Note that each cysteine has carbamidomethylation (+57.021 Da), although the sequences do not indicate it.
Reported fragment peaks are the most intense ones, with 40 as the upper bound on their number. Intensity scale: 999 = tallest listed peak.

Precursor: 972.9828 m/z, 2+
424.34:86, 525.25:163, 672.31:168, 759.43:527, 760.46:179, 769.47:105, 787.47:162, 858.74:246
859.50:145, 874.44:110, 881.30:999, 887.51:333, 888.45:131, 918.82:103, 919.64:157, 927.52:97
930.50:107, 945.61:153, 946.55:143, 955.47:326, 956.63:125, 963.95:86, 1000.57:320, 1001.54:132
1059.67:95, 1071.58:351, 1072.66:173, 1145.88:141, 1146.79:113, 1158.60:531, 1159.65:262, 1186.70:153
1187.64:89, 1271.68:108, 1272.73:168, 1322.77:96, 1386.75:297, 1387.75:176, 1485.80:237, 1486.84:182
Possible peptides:
  TSDGVVDLSALQSFTNYK (prob. 0.99)
Mods: none
Bonds covered: 11 of 17
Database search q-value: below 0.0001
From protein: Cation-dependent mannose-6-phosphate receptor (CGI_10012347, K1PHQ2)
Position in protein: 31-48
Measured neutral mass: 1943.951 Da
Residues the ladder does not order: T1-V5, N16-K18
Peak labels:
y10	1158.60
y6	759.43
y9	1071.58
y7	887.51
y8	1000.57
y12	1386.75
y10 M+1	1159.65
y13	1485.80
y13 M+1	1486.84
y6 M+1	760.46
y12 M+1	1387.75
y9 M+1	1072.66
y5	672.31
y4	525.25
b8	787.47
b10	945.61
b12	1186.70
y8 M+1	1001.54
y7 M+1	888.45
b9	874.44
y11	1271.68
b8-H2O	769.47
b10-H2O	927.52
b12 M+1	1187.64
parent-H2O++	963.95
y3	424.34

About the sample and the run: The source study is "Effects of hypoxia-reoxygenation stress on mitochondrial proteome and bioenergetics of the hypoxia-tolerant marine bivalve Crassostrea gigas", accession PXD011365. The sample comes from Magallana gigas. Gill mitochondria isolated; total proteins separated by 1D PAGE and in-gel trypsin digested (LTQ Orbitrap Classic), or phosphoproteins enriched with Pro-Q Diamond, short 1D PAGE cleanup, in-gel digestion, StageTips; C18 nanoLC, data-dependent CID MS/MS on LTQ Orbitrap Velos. Sample details: material: gill mitochondria; extract: phosphoprotein-enriched mitochondrial proteins. The digestion used trypsin. The fragment scans are low resolution (about ±0.5 m/z).